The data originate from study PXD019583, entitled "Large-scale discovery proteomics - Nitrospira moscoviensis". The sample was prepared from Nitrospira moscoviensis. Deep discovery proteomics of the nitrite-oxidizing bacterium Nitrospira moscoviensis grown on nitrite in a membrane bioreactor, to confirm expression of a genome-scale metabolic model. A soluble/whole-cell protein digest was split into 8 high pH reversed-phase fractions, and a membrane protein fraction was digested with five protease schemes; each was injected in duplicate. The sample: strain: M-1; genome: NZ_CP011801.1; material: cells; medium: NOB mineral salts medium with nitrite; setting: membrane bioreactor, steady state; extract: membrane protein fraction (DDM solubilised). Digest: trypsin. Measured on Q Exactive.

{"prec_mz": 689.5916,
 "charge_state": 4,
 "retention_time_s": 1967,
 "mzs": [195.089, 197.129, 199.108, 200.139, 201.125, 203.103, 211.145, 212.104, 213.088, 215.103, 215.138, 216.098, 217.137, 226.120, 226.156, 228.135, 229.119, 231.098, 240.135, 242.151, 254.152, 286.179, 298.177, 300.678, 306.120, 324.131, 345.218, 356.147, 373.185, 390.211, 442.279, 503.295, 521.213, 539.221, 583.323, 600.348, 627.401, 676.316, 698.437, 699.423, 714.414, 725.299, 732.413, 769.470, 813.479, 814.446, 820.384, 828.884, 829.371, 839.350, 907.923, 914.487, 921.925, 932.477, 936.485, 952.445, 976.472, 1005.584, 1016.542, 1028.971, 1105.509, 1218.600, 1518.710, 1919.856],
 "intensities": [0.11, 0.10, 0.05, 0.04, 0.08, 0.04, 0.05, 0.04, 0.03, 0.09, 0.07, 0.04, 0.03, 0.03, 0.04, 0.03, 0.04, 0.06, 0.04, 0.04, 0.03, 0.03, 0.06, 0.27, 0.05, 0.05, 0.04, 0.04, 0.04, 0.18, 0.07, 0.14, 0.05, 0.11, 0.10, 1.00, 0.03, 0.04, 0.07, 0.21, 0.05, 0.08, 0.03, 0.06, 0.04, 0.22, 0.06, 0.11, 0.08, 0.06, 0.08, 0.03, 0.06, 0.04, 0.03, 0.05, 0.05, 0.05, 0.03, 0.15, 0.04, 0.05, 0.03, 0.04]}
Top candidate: HGESQWNLENRFTGWVDVPLSQR
Chance of being right: 99%
PTMs: none
Formula: C122H179N37O37
Theoretical neutral mass: 2754.3263 Da
Precursor error: +4.0 ppm
Explained intensity: 69%
Protein's organism: Nitrospira moscoviensis
Neutral mass: 2754.337 Da
Residues whose order the peaks leave open: H1-G2, S4-Q5, E9-R11, F12-G14, S21-R23
Ion assignments: y3+ (390.211); y4+ (503.295); y5+ (600.348); y5++ (300.678); y6+ (699.423); y7+ (814.446); b2+ (195.089); b3+ (324.131); b5+ (539.221); b6+ (725.299); b7+ (839.350); b8+ (952.445); b11++ (676.316); b14++ (828.884); b15++ (921.925); b17++ (1028.971); y3-NH3+ (373.185); y5-NH3+ (583.323); b3-H2O+ (306.120); b5-H2O+ (521.213); int. VP (197.129); int. NL-CO (200.139); int. LS (201.125); int. PL (211.145); int. VD (215.103); int. SQ (216.098); int. NL (228.135); int. PLS (298.177)